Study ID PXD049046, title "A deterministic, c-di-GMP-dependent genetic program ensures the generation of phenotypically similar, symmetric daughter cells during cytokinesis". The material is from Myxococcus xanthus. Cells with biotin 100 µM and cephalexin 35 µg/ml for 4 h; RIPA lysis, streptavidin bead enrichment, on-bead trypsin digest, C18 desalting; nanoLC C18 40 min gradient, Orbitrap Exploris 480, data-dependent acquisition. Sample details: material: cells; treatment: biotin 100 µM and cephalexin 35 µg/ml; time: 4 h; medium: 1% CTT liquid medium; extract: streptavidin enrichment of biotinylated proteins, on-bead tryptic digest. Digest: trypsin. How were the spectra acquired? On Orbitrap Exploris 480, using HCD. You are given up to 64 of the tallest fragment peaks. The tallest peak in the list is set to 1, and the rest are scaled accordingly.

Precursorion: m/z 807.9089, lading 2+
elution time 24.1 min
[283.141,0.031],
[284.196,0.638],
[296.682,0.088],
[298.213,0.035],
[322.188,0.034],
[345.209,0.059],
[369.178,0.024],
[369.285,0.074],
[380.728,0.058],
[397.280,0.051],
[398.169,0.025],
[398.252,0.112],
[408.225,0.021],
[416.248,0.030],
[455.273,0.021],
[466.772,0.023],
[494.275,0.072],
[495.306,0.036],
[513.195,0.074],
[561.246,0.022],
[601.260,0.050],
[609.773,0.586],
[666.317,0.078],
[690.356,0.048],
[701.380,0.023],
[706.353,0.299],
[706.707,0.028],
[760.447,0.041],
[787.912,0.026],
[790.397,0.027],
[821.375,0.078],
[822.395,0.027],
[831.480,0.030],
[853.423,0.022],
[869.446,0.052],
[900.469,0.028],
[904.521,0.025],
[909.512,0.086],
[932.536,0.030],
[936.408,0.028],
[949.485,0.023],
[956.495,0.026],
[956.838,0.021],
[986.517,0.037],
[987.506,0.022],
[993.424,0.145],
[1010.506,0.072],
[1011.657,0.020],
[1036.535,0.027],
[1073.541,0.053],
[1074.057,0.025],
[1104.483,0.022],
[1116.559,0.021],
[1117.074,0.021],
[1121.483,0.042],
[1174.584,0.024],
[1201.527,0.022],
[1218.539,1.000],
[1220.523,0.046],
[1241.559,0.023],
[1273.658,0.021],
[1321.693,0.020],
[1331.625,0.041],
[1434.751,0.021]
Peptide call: VALLPQGDDPDTFAR (0.99)
Modifications: none
Formula: C71H111N19O24
Theoretical neutral mass: 1613.8049 Da
Error: -1.0 ppm
Intensity explained: 69%
Bond coverage: 8 of 14
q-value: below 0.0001
Protein: DNA primase (dnaG, P50070)
Protein positions: 332-346
Taxon: Myxococcus xanthus
Residues whose order the peaks leave open: V1-L3, P10-D11, T12-R15
Peaks accounted for: internal PQG (283.141) | b3 (284.196) | internal ALL (298.213) | a4 (369.285) | b4 (397.280) | internal PQGD (398.169) | y4 (494.275) | internal PQGDD (513.195) | y10^2 (561.246) | y11-17^2 (601.260) | y11^2 (609.773) | y12^2 (666.317) | y6 (706.353) | y7 (821.375) | y8 (936.408) | y9 (993.424) | y10 (1121.483) | y11-17 (1201.527) | y11 (1218.539) | y12 (1331.625)